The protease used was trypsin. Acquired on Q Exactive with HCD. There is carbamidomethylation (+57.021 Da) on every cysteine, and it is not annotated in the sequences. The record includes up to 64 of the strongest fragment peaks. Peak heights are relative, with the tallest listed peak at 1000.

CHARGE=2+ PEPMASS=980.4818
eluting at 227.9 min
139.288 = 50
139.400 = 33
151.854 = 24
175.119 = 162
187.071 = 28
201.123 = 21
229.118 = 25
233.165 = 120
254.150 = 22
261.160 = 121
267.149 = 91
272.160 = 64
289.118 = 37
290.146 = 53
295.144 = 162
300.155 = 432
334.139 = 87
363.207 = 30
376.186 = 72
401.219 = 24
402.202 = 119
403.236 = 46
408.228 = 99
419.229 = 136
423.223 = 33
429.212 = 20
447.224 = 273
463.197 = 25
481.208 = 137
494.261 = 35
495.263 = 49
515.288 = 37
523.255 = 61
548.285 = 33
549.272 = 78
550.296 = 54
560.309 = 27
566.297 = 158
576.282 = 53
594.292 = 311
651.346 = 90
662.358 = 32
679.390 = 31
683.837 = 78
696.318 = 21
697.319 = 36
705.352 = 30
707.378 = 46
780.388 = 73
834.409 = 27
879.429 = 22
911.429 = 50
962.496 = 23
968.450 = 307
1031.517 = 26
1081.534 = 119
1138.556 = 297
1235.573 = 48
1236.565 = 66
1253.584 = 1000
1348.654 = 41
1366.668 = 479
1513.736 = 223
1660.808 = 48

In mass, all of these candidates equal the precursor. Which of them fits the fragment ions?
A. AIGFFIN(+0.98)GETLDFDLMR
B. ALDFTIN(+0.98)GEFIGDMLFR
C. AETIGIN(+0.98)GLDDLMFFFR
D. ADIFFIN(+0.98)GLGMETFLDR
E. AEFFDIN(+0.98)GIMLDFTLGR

D
b and y ions with a match: 1 for A, 5 for B, 1 for C, 20 for D and 1 for E.

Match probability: 99%
Peak identities: y1 at 175.12 | y2 at 290.15 | y4 at 550.30 | y5 at 651.35 | y6 at 780.39 | y7 at 911.43 | y8 at 968.45 | y9 at 1081.53 | y10 at 1138.56 | y11 at 1253.58 | y12 at 1366.67 | y12^2 at 683.84 | y13 at 1513.74 | y14 at 1660.81 | b2 at 187.07 | b3 at 300.16 | b4 at 447.22 | b5 at 594.29 | b6 at 707.38 | b8 at 879.43 | y11-18 at 1235.57 | y11-17 at 1236.57 | y12-18 at 1348.65 | b4-18 at 429.21 | b5-18 at 576.28 | b10-18 at 1031.52 | a3 at 272.16 | a4 at 419.23 | a5 at 566.30 | internal-DI-28 at 201.12 | internal-DI at 229.12 | internal-IF-28 at 233.17 | internal-IF at 261.16 | internal-FF-28 at 267.15 | internal-FF at 295.14 | internal-DIF at 376.19 | internal-IFF at 408.23 | internal-DIFF at 523.26